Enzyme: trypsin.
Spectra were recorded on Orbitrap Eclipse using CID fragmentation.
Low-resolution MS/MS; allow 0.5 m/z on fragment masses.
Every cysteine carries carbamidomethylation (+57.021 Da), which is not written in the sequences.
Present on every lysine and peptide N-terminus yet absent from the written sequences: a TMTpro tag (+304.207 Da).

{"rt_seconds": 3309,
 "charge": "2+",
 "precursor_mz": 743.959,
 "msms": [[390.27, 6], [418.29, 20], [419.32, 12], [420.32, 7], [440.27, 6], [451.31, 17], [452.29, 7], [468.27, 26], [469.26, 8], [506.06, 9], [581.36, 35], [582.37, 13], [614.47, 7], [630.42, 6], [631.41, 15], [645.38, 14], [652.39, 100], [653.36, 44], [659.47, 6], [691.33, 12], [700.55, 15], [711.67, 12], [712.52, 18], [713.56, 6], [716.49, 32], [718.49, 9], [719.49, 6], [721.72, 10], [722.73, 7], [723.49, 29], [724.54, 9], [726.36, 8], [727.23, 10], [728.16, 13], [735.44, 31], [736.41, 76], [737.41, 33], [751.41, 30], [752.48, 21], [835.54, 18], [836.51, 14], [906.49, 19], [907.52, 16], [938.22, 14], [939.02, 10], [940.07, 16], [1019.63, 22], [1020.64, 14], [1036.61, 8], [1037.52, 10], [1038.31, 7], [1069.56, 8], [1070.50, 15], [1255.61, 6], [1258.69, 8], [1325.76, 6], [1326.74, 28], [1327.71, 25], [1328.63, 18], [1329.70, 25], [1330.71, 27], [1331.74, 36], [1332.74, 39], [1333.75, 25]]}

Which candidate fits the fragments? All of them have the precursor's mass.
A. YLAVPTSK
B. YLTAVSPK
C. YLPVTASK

A, namely YLAVPTSK. The number of matched b and y ions is 11 for A, 6 for B and 6 for C.

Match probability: 98%
Labelled peaks: 418.29 is y5(2+), 440.27 is a1, 451.31 is y1, 452.29 is y1 iso1, 468.27 is b1, 469.26 is b1 iso1, 581.36 is b2, 582.37 is b2 iso1, 652.39 is b3, 653.36 is b3 iso1, 723.49 is a4, 736.41 is y4, 737.41 is y4 iso1, 751.41 is b4, 835.54 is y5, 906.49 is y6, 1019.63 is y7, 1020.64 is y7 iso1, 1036.61 is b7